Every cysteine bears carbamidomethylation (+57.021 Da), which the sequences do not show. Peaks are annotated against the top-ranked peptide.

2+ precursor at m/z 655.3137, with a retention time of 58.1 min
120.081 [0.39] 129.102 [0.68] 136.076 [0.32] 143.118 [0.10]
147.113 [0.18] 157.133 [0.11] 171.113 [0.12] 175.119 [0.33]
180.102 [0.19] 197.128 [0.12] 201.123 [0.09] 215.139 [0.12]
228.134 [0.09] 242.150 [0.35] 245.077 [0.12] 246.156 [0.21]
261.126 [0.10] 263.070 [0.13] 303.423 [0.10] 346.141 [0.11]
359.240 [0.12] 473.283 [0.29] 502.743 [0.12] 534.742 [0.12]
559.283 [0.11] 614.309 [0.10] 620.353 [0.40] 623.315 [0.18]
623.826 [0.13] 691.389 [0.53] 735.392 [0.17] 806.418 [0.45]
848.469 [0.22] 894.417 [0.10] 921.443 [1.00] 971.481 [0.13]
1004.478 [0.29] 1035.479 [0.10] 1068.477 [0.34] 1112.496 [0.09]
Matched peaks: 175.12 y1, 246.16 y2, 359.24 y3, 473.28 y4, 620.35 y5, 691.39 y6, 806.42 y7, 921.44 y8, 1068.48 y9, 534.74 y9++, 242.15 b3, 1004.48 y9-CH4SO, 502.74 y9-CH4SO++, 623.32 precursor-CH4SO++, 143.12 internal GL-CO, 171.11 internal GL, 228.13 internal NL, 261.13 internal LM[+15.9949], 263.07 internal M[+15.9949]D, 120.08 F immonium
Assignment: AGLM[+15.9949]DDAFNLAR (confidence 99%)
PTMs: oxidation on M4
Calculated monoisotopic mass: 1308.6132 Da
Cleavages seen: 9 of 11
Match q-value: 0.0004
Protein: Aminopeptidase (ENPEP, A0A2B4S029)
Residues: 636-647
Species: Stylophora pistillata
Measured neutral mass: 1308.613 Da
Order not shown by the fragments: A1-L3

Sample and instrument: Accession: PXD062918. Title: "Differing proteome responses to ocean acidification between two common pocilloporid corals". Sample: Stylophora pistillata. Experimental condition: material: whole body tissue; treatment: seawater pCO2 ~480 ppm (control); time: 62 days; medium: seawater at 28 C; method: Q Exactive HF, label-free. Protease: trypsin. Fragmentation: HCD.